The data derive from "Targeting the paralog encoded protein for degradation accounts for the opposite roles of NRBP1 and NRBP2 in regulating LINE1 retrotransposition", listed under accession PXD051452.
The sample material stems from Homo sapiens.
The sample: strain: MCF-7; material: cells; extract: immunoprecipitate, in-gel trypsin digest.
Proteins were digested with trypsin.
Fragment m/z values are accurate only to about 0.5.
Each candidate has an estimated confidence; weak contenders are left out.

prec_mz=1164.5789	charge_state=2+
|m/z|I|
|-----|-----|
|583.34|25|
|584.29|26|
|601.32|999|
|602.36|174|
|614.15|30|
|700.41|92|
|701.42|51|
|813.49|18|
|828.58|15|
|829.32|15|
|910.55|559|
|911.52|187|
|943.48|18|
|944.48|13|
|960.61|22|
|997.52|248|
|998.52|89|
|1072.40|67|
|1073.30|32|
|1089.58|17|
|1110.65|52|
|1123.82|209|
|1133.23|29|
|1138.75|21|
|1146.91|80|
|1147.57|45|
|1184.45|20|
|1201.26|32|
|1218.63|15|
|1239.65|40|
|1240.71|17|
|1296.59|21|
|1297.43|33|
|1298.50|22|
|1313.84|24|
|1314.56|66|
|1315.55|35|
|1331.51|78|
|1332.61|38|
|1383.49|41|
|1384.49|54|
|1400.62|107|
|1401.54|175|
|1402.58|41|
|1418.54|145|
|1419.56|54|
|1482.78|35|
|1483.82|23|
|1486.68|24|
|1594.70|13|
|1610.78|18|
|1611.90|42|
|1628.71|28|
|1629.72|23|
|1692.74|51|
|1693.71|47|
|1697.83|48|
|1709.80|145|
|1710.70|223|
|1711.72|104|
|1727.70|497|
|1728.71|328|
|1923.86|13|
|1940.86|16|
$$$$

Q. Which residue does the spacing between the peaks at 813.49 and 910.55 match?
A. The two peaks differ by 97.06; this matches proline (P), residue mass 97.05.

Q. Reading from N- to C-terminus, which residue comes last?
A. Arginine, i.e. R.

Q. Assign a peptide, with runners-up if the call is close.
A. QLM(ox)NQSQNEELSPLVPVETR, high, 99%

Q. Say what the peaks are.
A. y5 (601.32), y8 (910.55), b15 (1727.70), b15 13C (1728.71), y9 (997.52), b15-NH3 (1710.70), y8 13C (911.52), b12-NH3 (1401.54), y5 13C (602.36), b15-H2O (1709.80), b12 (1418.54), b12-H2O (1400.62), b15-NH3 13C (1711.72), y6 (700.41), y9 13C (998.52), b11 (1331.51), b9-NH3 (1072.40), b11-NH3 (1314.56), b12 13C (1419.56), y10 (1110.65), y6 13C (701.42), y15 (1697.83), b12-NH3 13C (1402.58), y11 (1239.65), b11 13C (1332.61), y13 (1482.78), b11-NH3 13C (1315.55), b9-NH3 13C (1073.30), b5-NH3 (614.15), b14 (1628.71), y5-NH3 (584.29), y5-H2O (583.34), b14 13C (1629.72), y13 13C (1483.82), y7 (813.49), y11 13C (1240.71), b7-NH3 (829.32), b17 (1923.86)